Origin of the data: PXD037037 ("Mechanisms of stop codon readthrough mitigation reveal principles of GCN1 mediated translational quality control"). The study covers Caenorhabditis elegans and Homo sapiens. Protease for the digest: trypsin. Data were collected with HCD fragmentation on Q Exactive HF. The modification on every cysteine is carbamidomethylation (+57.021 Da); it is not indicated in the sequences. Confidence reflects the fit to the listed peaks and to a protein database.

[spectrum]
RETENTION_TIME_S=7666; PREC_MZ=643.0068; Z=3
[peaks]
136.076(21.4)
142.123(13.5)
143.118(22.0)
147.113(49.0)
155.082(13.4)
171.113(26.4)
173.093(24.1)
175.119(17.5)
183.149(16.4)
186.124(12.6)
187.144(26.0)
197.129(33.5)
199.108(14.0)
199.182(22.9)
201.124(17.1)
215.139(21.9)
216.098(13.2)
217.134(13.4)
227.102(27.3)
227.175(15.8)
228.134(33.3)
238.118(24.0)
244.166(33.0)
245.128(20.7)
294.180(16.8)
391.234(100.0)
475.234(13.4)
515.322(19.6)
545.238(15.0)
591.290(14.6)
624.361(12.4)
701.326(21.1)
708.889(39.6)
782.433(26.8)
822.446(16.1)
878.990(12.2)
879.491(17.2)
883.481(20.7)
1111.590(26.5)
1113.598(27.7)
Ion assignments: 147.113 (y1 +K), 1113.598 (y9), 475.234 (b5), 238.118 (b5++), 701.326 (b7 +PE), 199.108 (b2-NH3), 136.076 (imm. Y)
Peptide candidates:
- SKGMAPELPEDLYHLVK (prob. 90%)
PTMs: none | Elemental formula: C87H139N21O26S | Monoisotopic mass: 1925.9921 Da | Error: +3.4 ppm | Share of listed intensity explained: 18% | Cleavages seen: 4 of 16 | Source protein: Small ribosomal subunit protein uS15 (rps-13, P51404) | Protein positions: 77-93 | Species: Caenorhabditis elegans | Precursor neutral mass: 1925.999 Da